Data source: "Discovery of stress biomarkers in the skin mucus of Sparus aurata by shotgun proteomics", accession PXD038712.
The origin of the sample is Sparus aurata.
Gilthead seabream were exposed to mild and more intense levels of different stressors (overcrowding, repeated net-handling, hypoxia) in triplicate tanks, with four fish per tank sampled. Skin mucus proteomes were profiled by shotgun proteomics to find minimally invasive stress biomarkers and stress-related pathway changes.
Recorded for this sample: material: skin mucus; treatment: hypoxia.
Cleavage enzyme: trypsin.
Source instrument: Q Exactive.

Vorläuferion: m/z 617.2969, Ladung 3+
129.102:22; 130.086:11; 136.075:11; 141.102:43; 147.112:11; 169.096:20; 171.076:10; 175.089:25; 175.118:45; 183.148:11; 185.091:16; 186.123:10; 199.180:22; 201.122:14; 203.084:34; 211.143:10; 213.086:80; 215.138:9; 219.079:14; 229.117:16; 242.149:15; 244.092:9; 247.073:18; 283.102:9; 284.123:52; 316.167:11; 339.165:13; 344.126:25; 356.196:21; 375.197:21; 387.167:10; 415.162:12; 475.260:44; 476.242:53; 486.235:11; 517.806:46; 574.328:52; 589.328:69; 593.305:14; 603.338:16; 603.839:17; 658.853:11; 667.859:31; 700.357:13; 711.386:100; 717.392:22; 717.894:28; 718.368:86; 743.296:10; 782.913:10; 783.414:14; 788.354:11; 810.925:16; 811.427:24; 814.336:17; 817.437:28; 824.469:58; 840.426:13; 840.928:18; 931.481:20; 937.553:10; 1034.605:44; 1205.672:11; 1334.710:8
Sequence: AMLQTDQMNVELTAER
How sure: 99%
Monoisotopic mass: 1848.8710 Da | Error: -1.1 ppm | Bonds covered: 10 of 15 | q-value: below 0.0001 | From protein: Myosin-9 (MYH9, A0A671YF98) | Protein positions: 1759-1774 | Organism: Sparus aurata | Order not shown by the fragments: A1-M2, Q4-Q7, A14-E15
Explained peaks: a2 = 175.089 | y1 = 175.118 | b2 = 203.084 | b3 = 316.167 | y3 = 375.197 | y4 = 476.242 | y5 = 589.328 | y6-H2O = 700.357 | y6 = 718.368 | b7 = 788.354 | y7 = 817.437 | y8 = 931.481